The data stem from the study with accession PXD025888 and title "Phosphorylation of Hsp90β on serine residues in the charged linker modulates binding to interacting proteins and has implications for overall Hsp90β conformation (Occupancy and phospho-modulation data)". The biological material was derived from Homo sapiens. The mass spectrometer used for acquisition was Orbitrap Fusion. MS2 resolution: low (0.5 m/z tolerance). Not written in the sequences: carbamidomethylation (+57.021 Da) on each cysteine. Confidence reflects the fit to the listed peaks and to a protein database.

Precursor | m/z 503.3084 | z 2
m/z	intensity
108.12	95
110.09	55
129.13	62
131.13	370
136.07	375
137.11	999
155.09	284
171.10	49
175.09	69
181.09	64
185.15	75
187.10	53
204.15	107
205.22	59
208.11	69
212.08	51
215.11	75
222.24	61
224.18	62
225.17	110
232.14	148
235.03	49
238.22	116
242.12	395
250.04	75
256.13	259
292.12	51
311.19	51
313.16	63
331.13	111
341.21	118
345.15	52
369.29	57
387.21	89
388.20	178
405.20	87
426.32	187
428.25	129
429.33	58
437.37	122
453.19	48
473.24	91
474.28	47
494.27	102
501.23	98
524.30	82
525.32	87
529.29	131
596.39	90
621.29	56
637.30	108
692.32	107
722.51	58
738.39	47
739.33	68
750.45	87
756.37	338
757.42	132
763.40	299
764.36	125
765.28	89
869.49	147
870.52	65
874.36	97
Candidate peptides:
- K(+8)ICAVGITK(+8) (confidence 99%)
Mods: a heavy SILAC label on K1 and a heavy SILAC label on K9
Bond coverage: 7 of 8
From protein: Exportin-2 (CSE1L, P55060)
Precursor neutral mass: 1004.602 Da
Order taken from the database: V5-G6
Peak identities: 137.11: y1-H2O, 756.37: y7, 155.09: y1, 256.13: y2, 232.14: b2-H2O, 869.49: y8, 757.42: y7 isotope, 238.22: y2-H2O, 637.30: b6, 494.27: precursor-H2O^2+, 596.39: y6, 750.45: b7, 525.32: y5, 250.04: b2, 739.33: y7-NH3, 870.52: y8 isotope, 222.24: a2, 722.51: a7, 369.29: y3, 453.19: a4, 738.39: y7-H2O